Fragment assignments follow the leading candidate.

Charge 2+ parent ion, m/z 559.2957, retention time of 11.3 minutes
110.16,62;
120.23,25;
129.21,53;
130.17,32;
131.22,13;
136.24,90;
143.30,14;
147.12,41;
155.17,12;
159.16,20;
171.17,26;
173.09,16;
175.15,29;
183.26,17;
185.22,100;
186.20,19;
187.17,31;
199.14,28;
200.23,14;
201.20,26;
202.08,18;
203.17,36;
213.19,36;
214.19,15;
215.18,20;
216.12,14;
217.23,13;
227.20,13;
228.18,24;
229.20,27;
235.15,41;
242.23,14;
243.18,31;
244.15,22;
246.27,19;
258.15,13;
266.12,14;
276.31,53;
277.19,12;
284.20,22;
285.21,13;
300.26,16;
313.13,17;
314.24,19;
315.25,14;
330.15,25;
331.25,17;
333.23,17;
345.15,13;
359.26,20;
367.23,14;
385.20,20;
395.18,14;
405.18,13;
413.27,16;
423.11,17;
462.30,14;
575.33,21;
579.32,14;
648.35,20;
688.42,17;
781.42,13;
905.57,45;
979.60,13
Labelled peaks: 175.15 is y1 | 185.22 is a2 | 213.19 is b2 | 258.15 is y2-H2O | 276.31 is y2 | 462.30 is y4 | 575.33 is y5 | 905.57 is y8
Shortlist:
* IVNSEIADTR (high, 98%)
Modified residues: none
Theoretical neutral mass: 1116.5775 Da
Precursor mass error: -0.6 ppm
Bonds covered: 5 of 9
Protein match: Uncharacterized protein LOC410793 (LOC410793, A0A7M7GX17)
Order not shown by the fragments: I1-V2, N3-E5, A7-D8

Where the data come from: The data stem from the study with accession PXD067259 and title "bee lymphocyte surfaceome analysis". Taxonomy: Apis mellifera. The sample: material: hemocytes; extract: cell-surface tryptic shaving peptides. Proteolysis: trypsin. MS instrument: Orbitrap Exploris 240 | fragmentation: HCD. Fragments were measured at unit resolution, so match them within 0.5 m/z.